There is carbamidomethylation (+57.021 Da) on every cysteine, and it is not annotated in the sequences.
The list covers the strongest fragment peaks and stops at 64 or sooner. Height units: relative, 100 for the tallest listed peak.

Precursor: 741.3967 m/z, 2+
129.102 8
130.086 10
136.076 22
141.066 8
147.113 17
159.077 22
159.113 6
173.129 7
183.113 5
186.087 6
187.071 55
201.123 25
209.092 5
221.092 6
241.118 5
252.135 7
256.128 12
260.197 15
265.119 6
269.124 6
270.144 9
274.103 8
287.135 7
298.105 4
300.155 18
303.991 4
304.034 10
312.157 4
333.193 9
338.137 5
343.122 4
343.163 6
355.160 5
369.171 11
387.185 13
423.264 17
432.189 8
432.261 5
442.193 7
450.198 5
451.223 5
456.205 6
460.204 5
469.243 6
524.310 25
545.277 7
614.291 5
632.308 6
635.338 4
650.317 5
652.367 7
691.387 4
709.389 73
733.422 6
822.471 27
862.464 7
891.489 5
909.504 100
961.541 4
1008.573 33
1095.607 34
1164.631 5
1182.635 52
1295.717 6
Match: GEISSVSIGQTYIK (near certain, 99%)
PTMs: none
Theoretical neutral mass: 1480.7773 Da
Source protein: ATP-dependent zinc metalloprotease FtsH (ftsH_2, A0AAI8ML69)
Residues: 64-77
Taxon: Helicobacter cinaedi
Measured neutral mass: 1480.779 Da
Fragment ions:
- 909.504: y8
- 709.389: y6
- 187.071: b2
- 1182.635: y11
- 1095.607: y10
- 1008.573: y9
- 822.471: y7
- 201.123: internal IS
- 524.310: y4
- 136.076: Imm-Y
- 159.077: a2
- 300.155: b3
- 147.113: y1
- 423.264: y3
- 260.197: y2
- 387.185: b4
- 130.086: y1-17
- 129.102: y1-18
- 287.135: internal GQT
- 173.129: internal IS-28
- 652.367: y5
- 269.124: internal GQT-18
- 265.119: internal TY
- 456.205: b5-18
- 1295.717: y12
- 186.087: internal GQ
- 1164.631: y11-18
- 891.489: y8-18
- 450.198: internal GQTY
- 183.113: internal IS-18
- 635.338: y5-17
Probable second peptide in the scan: YGGGGEVESTIVWK (2+, m/z 741.37): b2 221.092, y2 333.193, y3 432.261, y6 733.422, y7 862.464, y8 961.541

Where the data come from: The specimen is from Helicobacter cinaedi CCUG 18818 = ATCC BAA-847. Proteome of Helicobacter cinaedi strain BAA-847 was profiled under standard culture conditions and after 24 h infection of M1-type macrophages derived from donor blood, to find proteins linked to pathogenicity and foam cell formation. Experimental condition: strain: ATCC BAA-847. The digest was prepared with trypsin. Analysis was carried out on Q Exactive HF.